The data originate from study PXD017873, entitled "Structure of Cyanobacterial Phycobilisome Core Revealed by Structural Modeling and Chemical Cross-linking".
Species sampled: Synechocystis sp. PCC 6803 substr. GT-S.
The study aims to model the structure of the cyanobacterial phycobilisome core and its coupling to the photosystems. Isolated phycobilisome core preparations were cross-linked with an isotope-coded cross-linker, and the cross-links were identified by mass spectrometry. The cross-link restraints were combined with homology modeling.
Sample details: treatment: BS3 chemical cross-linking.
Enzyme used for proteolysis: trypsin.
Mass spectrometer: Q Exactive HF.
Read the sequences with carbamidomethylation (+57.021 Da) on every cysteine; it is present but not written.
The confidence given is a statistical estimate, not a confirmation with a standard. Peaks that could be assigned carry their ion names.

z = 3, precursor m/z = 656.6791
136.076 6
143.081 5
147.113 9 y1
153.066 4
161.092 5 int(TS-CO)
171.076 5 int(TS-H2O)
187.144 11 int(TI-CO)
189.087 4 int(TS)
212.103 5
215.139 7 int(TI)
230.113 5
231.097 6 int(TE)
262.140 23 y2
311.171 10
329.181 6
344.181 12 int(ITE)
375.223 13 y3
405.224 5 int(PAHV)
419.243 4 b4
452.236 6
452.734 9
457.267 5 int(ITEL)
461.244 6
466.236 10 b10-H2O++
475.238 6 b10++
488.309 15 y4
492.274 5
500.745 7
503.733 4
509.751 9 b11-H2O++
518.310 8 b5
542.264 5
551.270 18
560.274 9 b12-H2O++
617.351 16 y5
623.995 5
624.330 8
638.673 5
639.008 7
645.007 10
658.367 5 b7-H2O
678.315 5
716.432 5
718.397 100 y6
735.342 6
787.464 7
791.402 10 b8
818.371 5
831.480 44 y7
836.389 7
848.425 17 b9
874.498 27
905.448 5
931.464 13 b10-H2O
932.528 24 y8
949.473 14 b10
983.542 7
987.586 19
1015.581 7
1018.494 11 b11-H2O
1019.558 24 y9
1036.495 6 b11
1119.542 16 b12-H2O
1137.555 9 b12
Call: IPAHVTGDGTSTITELIDK (99%)
Elemental formula: C85H142N22O31 | Monoisotopic mass: 1967.0211 Da | Precursor error: -2.9 ppm | Bond coverage: 13 of 18 | Taxon: Synechocystis sp. | Observed mass: 1967.015 Da | Order not shown by the fragments: I1-H4, T6-D8